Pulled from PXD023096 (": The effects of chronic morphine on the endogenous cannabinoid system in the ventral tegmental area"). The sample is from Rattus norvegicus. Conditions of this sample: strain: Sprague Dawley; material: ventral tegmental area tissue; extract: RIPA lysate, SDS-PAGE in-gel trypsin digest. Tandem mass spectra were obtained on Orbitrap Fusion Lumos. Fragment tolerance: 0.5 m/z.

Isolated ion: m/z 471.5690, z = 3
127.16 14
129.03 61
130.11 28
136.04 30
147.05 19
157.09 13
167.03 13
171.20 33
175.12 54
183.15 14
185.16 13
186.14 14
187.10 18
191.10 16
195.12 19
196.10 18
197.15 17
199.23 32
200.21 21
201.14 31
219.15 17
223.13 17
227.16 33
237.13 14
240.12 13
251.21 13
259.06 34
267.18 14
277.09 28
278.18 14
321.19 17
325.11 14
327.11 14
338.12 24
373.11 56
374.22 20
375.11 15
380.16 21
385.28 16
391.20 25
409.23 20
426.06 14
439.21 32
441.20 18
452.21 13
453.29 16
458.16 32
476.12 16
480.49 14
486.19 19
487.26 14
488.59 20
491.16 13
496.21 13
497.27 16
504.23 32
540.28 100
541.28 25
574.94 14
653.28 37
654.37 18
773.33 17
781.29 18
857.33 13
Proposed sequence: EM[Oxidation]NIQQLTTYR
Chance of being right: 99%
Molecular formula: C59H97N17O21S
Precursor mass error: +6.1 ppm
Intensity explained: 40%
Protein match: Calretinin (Calb2, P47728)
Precursor neutral mass: 1411.685 Da
Annotation: 136.04 imm. Y, 157.09 y(1)-H2O, 175.12 y(1), 259.06 b(2)-H2O, 277.09 b(2), 321.19 y(2)-NH3, 327.11 y(5) 2+, 338.12 y(2), 373.11 b(3)-H2O, 374.22 b(3)-H2O iso1, 391.20 b(3) or y(6) 2+, 439.21 y(3), 486.19 b(4)-H2O, 504.23 b(4), 540.28 y(4), 541.28 y(4) iso1, 653.28 y(5), 654.37 y(5) iso1